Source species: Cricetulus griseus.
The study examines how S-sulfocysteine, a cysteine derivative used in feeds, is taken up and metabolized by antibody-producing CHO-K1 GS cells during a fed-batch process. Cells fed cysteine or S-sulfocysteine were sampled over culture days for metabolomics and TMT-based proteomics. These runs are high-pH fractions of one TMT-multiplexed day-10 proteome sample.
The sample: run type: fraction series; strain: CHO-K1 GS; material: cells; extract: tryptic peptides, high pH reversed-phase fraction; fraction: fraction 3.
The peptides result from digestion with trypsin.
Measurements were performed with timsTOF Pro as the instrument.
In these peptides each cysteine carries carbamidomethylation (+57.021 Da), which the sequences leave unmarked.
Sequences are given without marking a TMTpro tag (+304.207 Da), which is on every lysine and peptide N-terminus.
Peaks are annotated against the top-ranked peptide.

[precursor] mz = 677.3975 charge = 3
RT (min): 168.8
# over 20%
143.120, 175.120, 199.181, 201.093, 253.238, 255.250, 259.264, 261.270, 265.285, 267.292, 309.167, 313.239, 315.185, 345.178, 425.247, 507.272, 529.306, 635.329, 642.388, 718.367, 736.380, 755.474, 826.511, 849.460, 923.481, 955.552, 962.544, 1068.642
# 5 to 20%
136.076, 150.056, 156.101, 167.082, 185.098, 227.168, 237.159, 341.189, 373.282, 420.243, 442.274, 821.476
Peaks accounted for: 175.120 [y1], 420.243 [b1], 425.247 [y4-NH3], 442.274 [y4], 507.272 [b2], 529.306 [y5], 635.329 [b3], 642.388 [y6], 718.367 [b4-H2O], 736.380 [b4], 755.474 [y7], 826.511 [y8], 849.460 [b5], 955.552 [y9], 962.544 [b6], 1068.642 [y10]
Best match: DSQTLLLEALISPGLR
Match confidence: 0.99
Formula: C84[13C]7H157N21[15N]2O28
Theoretical neutral mass: 2029.1744 Da
Mass error: -1.8 ppm
Explained intensity: 40%
Backbone bonds with an ion: 13 of 15
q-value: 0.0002
Precursor neutral mass: 2029.171 Da
Order not shown by the fragments: P13-L15